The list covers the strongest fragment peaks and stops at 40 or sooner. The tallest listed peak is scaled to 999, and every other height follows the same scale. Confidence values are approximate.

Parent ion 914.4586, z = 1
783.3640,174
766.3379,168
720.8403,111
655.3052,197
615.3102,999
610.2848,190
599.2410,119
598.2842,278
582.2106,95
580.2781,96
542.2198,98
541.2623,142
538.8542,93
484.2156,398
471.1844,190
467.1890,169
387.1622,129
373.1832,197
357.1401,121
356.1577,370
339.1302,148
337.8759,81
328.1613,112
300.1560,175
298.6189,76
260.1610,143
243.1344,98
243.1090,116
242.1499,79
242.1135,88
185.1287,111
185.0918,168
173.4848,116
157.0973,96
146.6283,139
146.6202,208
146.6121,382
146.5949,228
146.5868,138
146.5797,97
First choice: ALDPSGNQL [99%]
Mods: none
Matched intensity: 50%
Bonds covered: 5 of 8
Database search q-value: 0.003
Organism: Homo sapiens
Residues the ladder does not order: A1-L2, P4-G6
Ion assignments: b_2 at 185.1287, internal-PSG at 242.1135, y_2-H2O at 242.1499, y_2 at 260.1610, b_3 at 300.1560, internal-PSGN at 356.1577, internal-DPSG at 357.1401, internal-SGNQ at 387.1622, internal-PSGNQ at 484.2156, b_6 at 541.2623, y_6-NH3 at 598.2842, y_6 at 615.3102, b_7 at 655.3052, b_8-NH3 at 766.3379, b_8 at 783.3640

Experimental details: Sample from Homo sapiens. Conditions of this sample: run type: fraction series; strain: SK-N-MC expressing HLA-A*02:01; material: cells; health: Ewing sarcoma; treatment: untreated; extract: HLA class I peptides (bb7.2 immunoprecipitation); fraction: 2. No digest: the peptides were measured without adding a protease. MS/MS acquired on Orbitrap Fusion.